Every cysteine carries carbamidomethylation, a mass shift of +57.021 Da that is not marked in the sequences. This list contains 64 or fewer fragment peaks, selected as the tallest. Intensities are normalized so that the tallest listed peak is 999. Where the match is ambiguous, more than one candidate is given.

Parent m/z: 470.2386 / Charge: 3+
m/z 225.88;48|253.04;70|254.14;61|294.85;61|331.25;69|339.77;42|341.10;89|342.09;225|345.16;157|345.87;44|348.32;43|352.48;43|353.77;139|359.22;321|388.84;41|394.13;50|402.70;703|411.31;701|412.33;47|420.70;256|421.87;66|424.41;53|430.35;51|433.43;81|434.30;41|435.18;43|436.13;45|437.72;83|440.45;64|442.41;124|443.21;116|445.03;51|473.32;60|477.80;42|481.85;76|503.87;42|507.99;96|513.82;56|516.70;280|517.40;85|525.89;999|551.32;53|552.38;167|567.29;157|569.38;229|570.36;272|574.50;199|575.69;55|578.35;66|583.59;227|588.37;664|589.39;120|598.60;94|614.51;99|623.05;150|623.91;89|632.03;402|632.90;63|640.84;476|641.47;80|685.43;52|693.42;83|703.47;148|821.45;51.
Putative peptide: KDDPLHDPTKDK
Posterior probability: 0.99
Mods: none; Chemical formula: C60H97N17O22; Mass error: -3.9 ppm; Intensity explained: 59%; Observed mass: 1407.694 Da; Order not shown by the fragments: P4-L5, P8-D11
Fragment assignments: a3 (331.25), y6++ (352.48), b6++ (353.77), b3 (359.22), b7++ (411.31), y7++ (420.70), y4-H2O (473.32), y9++ (525.89), b5-H2O (551.32), b5-NH3 (552.38), b5 (569.38), y5-H2O (570.36), b10++ or y10-H2O++ (574.50), y10++ (583.59), y5 (588.37), y5 13C (589.39), b11-H2O++ (623.05), b11++ (632.03), y11++ (640.84), y6 (703.47), b7 (821.45)

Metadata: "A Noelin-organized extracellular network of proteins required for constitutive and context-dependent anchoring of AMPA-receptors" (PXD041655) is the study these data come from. Species in the dataset: Mus musculus and Rattus norvegicus. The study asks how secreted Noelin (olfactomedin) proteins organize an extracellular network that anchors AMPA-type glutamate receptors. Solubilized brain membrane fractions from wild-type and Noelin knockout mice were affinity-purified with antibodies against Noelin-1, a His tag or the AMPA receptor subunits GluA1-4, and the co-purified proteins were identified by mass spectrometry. Sample details: method: Orbitrap Elite, nanoLC-MS/MS, CID top-10, positive; genotype: wild type; treatment: affinity purification with anti-GluA1-4 antibody mix. Peptides were generated by digestion with trypsin. The method of fragmentation was CID. Fragment m/z values are accurate only to about 0.5.